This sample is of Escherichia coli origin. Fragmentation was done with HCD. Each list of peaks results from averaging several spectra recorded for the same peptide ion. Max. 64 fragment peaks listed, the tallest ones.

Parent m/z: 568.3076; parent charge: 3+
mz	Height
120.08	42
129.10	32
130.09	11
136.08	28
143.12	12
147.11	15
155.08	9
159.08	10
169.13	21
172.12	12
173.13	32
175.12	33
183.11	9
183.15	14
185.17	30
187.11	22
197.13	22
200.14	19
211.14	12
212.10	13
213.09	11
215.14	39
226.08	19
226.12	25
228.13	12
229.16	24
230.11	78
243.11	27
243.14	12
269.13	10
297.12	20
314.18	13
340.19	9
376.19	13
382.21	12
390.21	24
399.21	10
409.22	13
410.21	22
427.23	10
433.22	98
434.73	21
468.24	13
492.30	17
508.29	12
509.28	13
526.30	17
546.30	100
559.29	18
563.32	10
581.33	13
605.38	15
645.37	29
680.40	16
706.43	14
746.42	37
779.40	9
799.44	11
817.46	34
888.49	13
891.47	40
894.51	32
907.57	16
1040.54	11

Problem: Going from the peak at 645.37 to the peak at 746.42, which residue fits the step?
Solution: gap=101.05; residue=threonine (T); residue mass=101.05

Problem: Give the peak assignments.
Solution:
175.12 y1
376.19 y3
433.22 y4
546.30 y5
645.37 y6
746.42 y7
817.46 y8
888.49 y9
243.11 b3
427.23 b5
526.30 b6
799.44 y8-H2O
226.08 b3-NH3
297.12 b4-NH3
410.21 b5-NH3
508.29 b6-H2O
509.28 b6-NH3
1040.54 b12-H2O

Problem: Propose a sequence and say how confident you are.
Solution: QGGALVTSTAATVLGSNR
Confidence: 0.99

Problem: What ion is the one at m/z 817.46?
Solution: m/z 817.46 is identified as y8, representing the last 8 residues (ATVLGSNR), charge 1+.

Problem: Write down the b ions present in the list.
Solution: b3, b5 and b6.

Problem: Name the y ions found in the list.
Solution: y1, y3, y4, y5, y6, y7, y8 and y9.